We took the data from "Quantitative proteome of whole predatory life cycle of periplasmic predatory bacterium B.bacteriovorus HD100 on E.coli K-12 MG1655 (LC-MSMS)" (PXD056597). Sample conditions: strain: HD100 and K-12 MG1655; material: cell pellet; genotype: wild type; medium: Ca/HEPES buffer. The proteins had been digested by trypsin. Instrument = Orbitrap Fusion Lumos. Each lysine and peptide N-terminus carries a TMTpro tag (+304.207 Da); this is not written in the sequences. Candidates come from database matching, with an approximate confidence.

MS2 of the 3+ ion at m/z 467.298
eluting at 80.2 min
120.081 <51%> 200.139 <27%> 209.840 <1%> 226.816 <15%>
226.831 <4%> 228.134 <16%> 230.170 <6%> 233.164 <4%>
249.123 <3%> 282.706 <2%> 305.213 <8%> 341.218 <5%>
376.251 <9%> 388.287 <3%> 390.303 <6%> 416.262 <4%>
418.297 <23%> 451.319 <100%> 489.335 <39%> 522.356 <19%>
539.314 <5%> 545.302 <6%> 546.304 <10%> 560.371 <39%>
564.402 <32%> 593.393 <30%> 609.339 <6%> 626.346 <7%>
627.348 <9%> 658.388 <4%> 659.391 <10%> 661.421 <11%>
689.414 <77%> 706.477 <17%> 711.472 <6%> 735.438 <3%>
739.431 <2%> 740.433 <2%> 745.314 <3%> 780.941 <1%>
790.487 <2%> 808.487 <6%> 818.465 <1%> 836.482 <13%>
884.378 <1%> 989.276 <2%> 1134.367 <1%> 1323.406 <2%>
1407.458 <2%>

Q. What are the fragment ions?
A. 120.081 -> Imm-F | 282.706 -> y2^2 | 305.213 -> tag ion | 390.303 -> a1 | 418.297 -> b1 | 451.319 -> y1 | 489.335 -> b2 | 560.371 -> b3 | 564.402 -> y2 | 661.421 -> a4 | 689.414 -> b4 | 711.472 -> y3 | 808.487 -> a5 | 818.465 -> b5-H2O | 836.482 -> b5

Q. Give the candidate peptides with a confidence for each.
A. {"LAAEFLK": "98%"}
Apparently also in the isolation window: AYSLLEQLR (3+), giving 416.262 -> y3 | 539.314 -> b2 | 545.302 -> y4 | 626.346 -> b3 | 658.388 -> y5 | 739.431 -> b4